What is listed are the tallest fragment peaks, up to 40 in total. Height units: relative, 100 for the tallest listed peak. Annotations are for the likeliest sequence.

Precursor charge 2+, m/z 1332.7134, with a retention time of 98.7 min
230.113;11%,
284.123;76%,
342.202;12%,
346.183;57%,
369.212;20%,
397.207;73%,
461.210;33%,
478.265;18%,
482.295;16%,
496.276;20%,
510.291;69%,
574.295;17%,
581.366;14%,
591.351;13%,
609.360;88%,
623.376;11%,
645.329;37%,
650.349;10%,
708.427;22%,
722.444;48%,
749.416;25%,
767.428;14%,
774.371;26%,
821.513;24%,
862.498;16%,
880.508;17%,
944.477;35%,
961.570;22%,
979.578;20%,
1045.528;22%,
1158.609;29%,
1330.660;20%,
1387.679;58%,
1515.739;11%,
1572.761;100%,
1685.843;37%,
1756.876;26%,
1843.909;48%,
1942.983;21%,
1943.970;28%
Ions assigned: y3 +NGR at 346.183, y4 +D at 461.210, y5 +L at 574.295, y6 +A at 645.329, y7 +E at 774.371, y9 +GL at 944.477, y10 +T at 1045.528, y11 +L at 1158.609, y13 +GD at 1330.660, y14 +G at 1387.679, y15 +Q at 1515.739, y16 +G at 1572.761, y17 +I at 1685.843, y18 +A at 1756.876, y19 +S at 1843.909, y20 +V at 1942.983, b5 at 496.276, b6 +L at 609.360, b7 +I at 722.444, b8 +V at 821.513, b10 +SA at 979.578, b5-H2O at 478.265, b6-H2O at 591.351, b10-H2O at 961.570, a6 at 581.366, internal PAD at 284.123, internal DLI at 342.202, internal LPAD at 397.207, internal PADLI at 510.291, y20 iso1 at 1943.970
Interpretation: VLPADLIVSAIGQGGDLTGLEALDNGR (99%)
Mods: none
Formula: C115H194N32O40
Theoretical neutral mass: 2663.4130 Da
Error: -0.3 ppm
Bonds covered: 18 of 26
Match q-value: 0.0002
Protein: Glutamate synthase (THSYN_22505, A0A2K8UD26)
Residues: 405-431
Neutral mass: 2663.412 Da
Residues the ladder does not order: V1-D5, G15-D16, G19-L20, N25-R27

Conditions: The sample analysed here came from Candidatus Thiodictyon syntrophicum str. Cad16. Recorded for this sample: strain: Cad16T; genome: GCA_002813775.1; material: cells from in situ dialysis bag culture; medium: autotrophic Pfennig's medium II; setting: Lake Cadagno chemocline, in situ. Digested with trypsin. How were the spectra acquired? On Q Exactive, using HCD.